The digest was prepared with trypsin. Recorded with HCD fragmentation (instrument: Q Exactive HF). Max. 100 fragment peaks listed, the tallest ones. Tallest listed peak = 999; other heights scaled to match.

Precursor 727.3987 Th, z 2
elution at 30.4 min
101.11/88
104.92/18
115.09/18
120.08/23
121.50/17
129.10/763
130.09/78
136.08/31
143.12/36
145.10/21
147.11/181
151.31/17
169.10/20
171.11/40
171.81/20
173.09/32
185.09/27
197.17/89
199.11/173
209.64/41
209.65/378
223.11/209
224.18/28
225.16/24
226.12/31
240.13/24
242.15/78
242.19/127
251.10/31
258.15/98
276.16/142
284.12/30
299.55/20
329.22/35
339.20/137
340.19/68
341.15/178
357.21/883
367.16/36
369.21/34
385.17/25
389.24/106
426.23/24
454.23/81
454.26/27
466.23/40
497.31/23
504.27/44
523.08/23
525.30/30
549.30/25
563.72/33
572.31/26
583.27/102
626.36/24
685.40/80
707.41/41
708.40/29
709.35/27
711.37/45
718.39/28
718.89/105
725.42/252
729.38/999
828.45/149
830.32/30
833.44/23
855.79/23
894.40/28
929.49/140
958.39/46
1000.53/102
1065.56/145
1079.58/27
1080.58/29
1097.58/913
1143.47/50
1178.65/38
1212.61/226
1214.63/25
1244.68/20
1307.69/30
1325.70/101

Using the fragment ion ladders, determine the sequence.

Taking the precursor at m/z 727.3987 with its charge of 2+, we get a neutral mass of 1452.783 Da.

The y ladder begins at 19.018 (water plus a proton) and is read from the C-terminus:
y1 147.11: +128.09 = K
y2 276.16: +129.05 = E
y3 389.24: +113.08 = L/I
y4 504.27: +115.03 = D
y6 729.38: +225.11 = perhaps P + Q (order unknown)
y7 828.45: +99.07 = V
y8 929.49: +101.04 = T
y9 1000.53: +71.04 = A
y10 1097.58: +97.05 = P
y11 1212.61: +115.03 = D
y12 1325.70: +113.09 = L/I
How far from the last y ion to MH+? 128.09 = K

The b series is read from the N-terminus and starts from a proton (1.007):
b2 242.19: +241.18 = perhaps K + L/I (order unknown)
b3 357.21: +115.02 = D
b4 454.26: +97.05 = P
b5 525.30: +71.04 = A
b6 626.36: +101.06 = T
b7 725.42: +99.06 = V
b ion 1065.56: +340.14 = a gap, left open
b ion 1178.65: +113.09 = L/I
b ion 1307.69: +129.04 = E
Delta mass, final b ion to full peptide (MH+ minus water): 128.09 = K

Combined: KLDPATV[225.11]DLEK. These steps give only the mass of each gap. Leu and Ile weigh the same, so both are written L.

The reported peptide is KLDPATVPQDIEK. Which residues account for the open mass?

PQ weighs 225.111, for the gap of 225.11.
Peptide mass: 1452.782 Da (calculated).

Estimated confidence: 99%
Explained peaks:
729.38 y6
1097.58 y10
357.21 b3
129.10 y1-H2O
725.42 b7
1212.61 y11
147.11 y1
341.15 internal-PQD
828.45 y7
1065.56 b10
276.16 y2
929.49 y8
339.20 b3-H2O
242.19 b2
389.24 y3
718.89 prec-NH3^2+
1000.53 y9
583.27 internal-PQDIE
1325.70 y12
258.15 y2-H2O
101.11 a1
454.23 internal-PQDI
130.09 y1-NH3
340.19 b3-NH3
711.37 y6-H2O
504.27 y4
707.41 b7-H2O
1178.65 b11
329.22 a3
369.21 internal-PATV
173.09 internal-AT
226.12 internal-PQ
284.12 internal-DPA
525.30 b5
1307.69 b12
1080.58 y10-H2O M+1
718.39 prec-H2O^2+
224.18 b2-H2O
454.26 b4
1079.58 y10-H2O
385.17 internal-DPAT
549.30 y10^2+
626.36 b6
426.23 internal-TVPQ
225.16 b2-NH3
497.31 a5
145.10 internal-AT-CO
169.10 internal-PA
Further peaks fit a co-eluting peptide: GIAAGQGASC(+57.02)GFGM(+15.99)R [z=2] - b2 171.11, b3 242.15, y7 830.32, y9 958.39, y11 1143.47